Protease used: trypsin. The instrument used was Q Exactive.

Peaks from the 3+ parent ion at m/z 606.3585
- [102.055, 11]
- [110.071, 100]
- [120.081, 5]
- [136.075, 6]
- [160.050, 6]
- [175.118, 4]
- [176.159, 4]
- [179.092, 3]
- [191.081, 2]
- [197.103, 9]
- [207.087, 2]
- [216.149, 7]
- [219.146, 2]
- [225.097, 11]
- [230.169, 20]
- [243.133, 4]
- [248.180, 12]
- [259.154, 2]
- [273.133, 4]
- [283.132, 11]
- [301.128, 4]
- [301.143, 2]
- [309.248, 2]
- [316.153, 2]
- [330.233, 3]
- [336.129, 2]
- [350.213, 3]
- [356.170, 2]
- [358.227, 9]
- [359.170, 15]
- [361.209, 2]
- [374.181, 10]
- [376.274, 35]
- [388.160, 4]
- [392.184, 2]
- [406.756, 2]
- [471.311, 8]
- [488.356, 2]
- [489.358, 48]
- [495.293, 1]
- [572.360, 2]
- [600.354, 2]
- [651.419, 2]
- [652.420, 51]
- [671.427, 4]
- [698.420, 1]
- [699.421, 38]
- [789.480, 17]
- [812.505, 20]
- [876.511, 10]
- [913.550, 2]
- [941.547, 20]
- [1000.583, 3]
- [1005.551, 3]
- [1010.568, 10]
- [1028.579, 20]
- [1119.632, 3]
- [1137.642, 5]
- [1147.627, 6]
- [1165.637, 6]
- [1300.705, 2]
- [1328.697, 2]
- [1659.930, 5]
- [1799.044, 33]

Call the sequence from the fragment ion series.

Precursor m/z = 606.3585, charge = 3+, neutral mass = 1816.054 Da.

For the y series, read from the C-terminus and start from water plus a proton (19.018):
y1 376.274: +357.256 = K(+229.16)
y2 489.358: +113.084 = L/I
y3 652.420: +163.062 = Y
y4 789.480: +137.060 = H
y5 876.511: +87.031 = S
y6 1005.551: +129.040 = E
Going from the last y ion to the whole peptide (MH+): 811.51 = a gap (residues unknown)

b ladder as read from the N-terminus, with a proton (1.007) as the base:
b1 358.227: +357.220 = Q with the terminal +229.16
b2 471.311: +113.084 = L/I
b3 600.354: +129.043 = E
b4 699.421: +99.067 = V
b5 812.505: +113.084 = L/I
b6 941.547: +129.042 = E
b7 1028.579: +87.032 = S
b8 1165.637: +137.058 = H
b9 1328.697: +163.060 = Y
From the end of the b ladder to the whole peptide (MH+, less water): 470.35 = possibly K(+229.16) + L/I (order not shown)

We match the spectrum to [TMT6plex]-QLEVLESHYLK[TMT6plex], calculated mass 1816.050 Da. Note that the steps do not separate L from I.

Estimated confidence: 0.99
Labelled peaks: 102.055 is Imm-E | 110.071 is Imm-H | 136.075 is Imm-Y | 197.103 is internal SH-CO | 207.087 is internal SH-H2O | 225.097 is internal SH | 230.169 is intact tag | 243.133 is internal LE | 273.133 is internal HY-CO | 301.128 is internal HY | 330.233 is a1+ | 358.227 is b1+ | 376.274 is y1+ | 388.160 is internal SHY | 471.311 is b2+ | 489.358 is y2+ | 572.360 is a3+ | 600.354 is b3+ | 652.420 is y3+ | 671.427 is a4+ | 699.421 is b4+ | 789.480 is y4+ | 812.505 is b5+ | 876.511 is y5+ | 913.550 is a6+ | 941.547 is b6+ | 1000.583 is a7+ | 1005.551 is y6+ | 1010.568 is b7-H2O+ | 1028.579 is b7+ | 1137.642 is a8+ | 1147.627 is b8-H2O+ | 1165.637 is b8+ | 1300.705 is a9+ | 1328.697 is b9+